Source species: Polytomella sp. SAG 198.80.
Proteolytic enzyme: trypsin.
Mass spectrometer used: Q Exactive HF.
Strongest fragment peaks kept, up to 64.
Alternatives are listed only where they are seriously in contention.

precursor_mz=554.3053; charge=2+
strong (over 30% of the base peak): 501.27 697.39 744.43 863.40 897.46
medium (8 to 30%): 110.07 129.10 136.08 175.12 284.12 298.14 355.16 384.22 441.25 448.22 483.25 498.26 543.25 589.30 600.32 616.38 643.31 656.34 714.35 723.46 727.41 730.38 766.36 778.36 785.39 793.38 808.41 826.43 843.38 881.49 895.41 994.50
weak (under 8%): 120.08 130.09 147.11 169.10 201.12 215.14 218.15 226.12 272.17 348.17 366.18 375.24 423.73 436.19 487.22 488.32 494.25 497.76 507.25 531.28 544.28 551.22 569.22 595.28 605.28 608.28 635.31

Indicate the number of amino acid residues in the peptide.
It has 11 residues.

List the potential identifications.
LPAEPVPGEAK
Estimated probability: 99%
Other candidates: nothing close

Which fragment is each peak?
y1-H2O 129.10; y1-NH3 130.09; y1 147.11; y2-NH3 201.12; y2 218.15; int. PGE 284.12; int. PAE 298.14; int. PGEA 355.16; y5-H2O 483.25; y10++ 497.76; y5 501.27; y7 697.39; y8-H2O 808.41; y8 826.43; y9 897.46; y10 994.50